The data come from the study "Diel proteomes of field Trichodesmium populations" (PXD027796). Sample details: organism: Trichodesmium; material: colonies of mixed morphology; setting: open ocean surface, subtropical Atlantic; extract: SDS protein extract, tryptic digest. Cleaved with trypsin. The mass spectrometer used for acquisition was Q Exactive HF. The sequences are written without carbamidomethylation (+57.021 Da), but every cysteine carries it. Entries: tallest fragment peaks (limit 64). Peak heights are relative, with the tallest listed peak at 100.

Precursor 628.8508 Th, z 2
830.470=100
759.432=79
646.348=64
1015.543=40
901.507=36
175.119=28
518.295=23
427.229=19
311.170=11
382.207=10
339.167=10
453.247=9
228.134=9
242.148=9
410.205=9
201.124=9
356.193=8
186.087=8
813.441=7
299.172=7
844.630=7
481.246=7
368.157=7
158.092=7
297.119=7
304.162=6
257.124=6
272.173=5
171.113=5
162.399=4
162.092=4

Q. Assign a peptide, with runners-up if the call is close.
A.
1) AGLNAAIQTIER 99%

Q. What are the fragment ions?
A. 158.092 = y1-NH3, 171.113 = int. GL, 175.119 = y1, 186.087 = int. NA, 228.134 = int. LN, 242.148 = b3, 257.124 = int. NAA, 299.172 = int. LNA, 304.162 = y2, 339.167 = b4-NH3, 356.193 = b4, 410.205 = b5-NH3, 427.229 = b5, 481.246 = b6-NH3, 518.295 = y4, 646.348 = y5, 759.432 = y6, 813.441 = y7-NH3, 830.470 = y7, 901.507 = y8, 1015.543 = y9

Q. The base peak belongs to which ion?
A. That's y7 at m/z 830.470, in other words the last 7 residues (AIQTIER), charge 1+.